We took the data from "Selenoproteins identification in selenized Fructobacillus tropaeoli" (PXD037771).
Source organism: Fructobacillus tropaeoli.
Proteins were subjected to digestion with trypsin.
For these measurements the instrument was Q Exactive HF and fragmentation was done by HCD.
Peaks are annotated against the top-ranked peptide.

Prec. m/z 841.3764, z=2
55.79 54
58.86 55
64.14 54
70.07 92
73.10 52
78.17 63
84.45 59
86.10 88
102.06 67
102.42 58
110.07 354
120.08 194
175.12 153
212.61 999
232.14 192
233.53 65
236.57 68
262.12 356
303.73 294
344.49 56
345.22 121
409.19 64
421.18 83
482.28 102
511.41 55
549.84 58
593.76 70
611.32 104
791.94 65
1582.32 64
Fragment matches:
86.10  imm(L/I)
102.06  imm(E)
110.07  imm(H)
120.08  imm(F)
175.12  y1
232.14  y2
262.12  b2
345.22  y3
409.19  b3
482.28  y4
593.76  y10 2+
611.32  y5
Assignment: FNFSHGDHEEHLGR (99%)
PTMs: none
Chemical formula: C73H100N24O23
Theoretical neutral mass: 1680.7393 Da
Precursor mass error: -0.6 ppm
Explained intensity: 45%
Backbone bonds with an ion: 8 of 13
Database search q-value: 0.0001
Measured neutral mass: 1680.738 Da